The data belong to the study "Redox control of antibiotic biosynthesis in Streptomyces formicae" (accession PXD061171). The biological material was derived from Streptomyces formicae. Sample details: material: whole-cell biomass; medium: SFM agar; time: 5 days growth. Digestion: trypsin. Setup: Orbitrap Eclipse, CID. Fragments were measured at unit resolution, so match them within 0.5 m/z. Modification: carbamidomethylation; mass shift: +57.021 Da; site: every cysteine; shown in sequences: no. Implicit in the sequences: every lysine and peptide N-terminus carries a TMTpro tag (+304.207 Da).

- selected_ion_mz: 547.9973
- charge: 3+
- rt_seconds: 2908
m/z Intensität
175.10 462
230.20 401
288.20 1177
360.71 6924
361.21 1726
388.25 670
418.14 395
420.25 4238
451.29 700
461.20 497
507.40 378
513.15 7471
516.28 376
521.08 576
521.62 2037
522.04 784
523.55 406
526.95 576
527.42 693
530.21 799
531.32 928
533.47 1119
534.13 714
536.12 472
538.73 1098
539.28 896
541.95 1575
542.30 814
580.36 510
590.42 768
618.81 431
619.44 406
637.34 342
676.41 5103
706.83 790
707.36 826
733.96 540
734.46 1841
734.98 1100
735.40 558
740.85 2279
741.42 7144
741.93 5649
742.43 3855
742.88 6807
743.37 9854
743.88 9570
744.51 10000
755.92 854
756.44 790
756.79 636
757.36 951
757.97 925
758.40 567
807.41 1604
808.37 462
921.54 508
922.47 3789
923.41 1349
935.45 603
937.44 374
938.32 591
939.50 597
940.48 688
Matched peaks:
ion	m/z
y1+ +R	175.10
y3++ +IK	360.71
y9++	618.81
b4+	637.34
b6+ +VA	807.41
b7+ +D	922.47
b9++ +IK	734.46
precursor-H2O+++	541.95
b6+ iso1	808.37
b7+ iso1	923.41
Possible sequences:
* TGSSVADIKR | 90%
Modifications: only the fixed ones
Bond coverage: 5 of 9
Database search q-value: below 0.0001
From protein: Malate dehydrogenase (mdh, A0A291QDZ5)
Position in protein: 172-181